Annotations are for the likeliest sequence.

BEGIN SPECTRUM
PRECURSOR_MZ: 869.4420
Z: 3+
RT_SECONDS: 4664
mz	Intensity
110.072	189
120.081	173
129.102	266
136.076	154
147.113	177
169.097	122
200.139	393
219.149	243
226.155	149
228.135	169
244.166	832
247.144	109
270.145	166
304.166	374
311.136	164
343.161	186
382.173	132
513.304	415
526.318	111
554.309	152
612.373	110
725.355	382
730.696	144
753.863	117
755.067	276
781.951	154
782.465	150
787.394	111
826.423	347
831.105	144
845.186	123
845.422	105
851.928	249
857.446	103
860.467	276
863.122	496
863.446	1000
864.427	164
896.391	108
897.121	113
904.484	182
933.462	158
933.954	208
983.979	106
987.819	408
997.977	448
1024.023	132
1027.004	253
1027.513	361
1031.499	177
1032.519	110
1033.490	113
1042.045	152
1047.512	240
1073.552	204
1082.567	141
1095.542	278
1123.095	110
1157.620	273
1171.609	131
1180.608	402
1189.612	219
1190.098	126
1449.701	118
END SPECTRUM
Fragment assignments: [(147.113, "y1"), (244.166, "y2"), (513.304, "y5"), (612.373, "y6"), (904.484, "y8"), (1157.620, "y11"), (933.954, "y17 2+"), (1027.004, "y19 2+"), (1095.542, "y20 2+"), (787.394, "y22 3+"), (247.144, "b2"), (304.166, "b3"), (554.309, "b5"), (1171.609, "b11"), (1449.701, "b13"), (725.355, "b13 2+"), (753.863, "b14 2+"), (851.928, "b16 2+"), (933.462, "b17 2+"), (997.977, "b18 2+"), (1047.512, "b19 2+"), (129.102, "y1-H2O"), (226.155, "y2-H2O"), (219.149, "a2"), (526.318, "a5"), (863.446, "parent-H2O 3+"), (169.097, "internal PA"), (270.145, "internal PAT"), (110.072, "immonium H"), (120.081, "immonium F"), (136.076, "immonium Y"), (1027.513, "y19 2+ isotope")]
Rank 1: VFGLHSVSRGMYDGPVYEVPATPK (99%)
PTMs: none | Precursor mass error: +1.6 ppm | Backbone bonds with an ion: 14 of 23 | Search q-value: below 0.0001 | From protein: Dihydropyrimidinase-related protein 1 (Crmp1, P97427) | Location: 488-511 | Taxon: Mus musculus | Measured neutral mass: 2605.304 Da | Stretches of unproven order: V1-F2, S6-V7, S8-M11, Y12-D13, P15-V16, P20-T22

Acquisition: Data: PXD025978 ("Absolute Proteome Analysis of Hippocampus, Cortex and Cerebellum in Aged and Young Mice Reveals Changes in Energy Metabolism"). Species sampled: Mus musculus. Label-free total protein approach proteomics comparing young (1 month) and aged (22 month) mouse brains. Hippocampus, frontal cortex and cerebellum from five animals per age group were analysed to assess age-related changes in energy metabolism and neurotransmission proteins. Sample details: strain: C57BL/10J; extract: SDS lysate, MED FASP LysC and trypsin digest. Enzyme: trypsin. The instrument was Q Exactive HF, and the fragmentation method was HCD.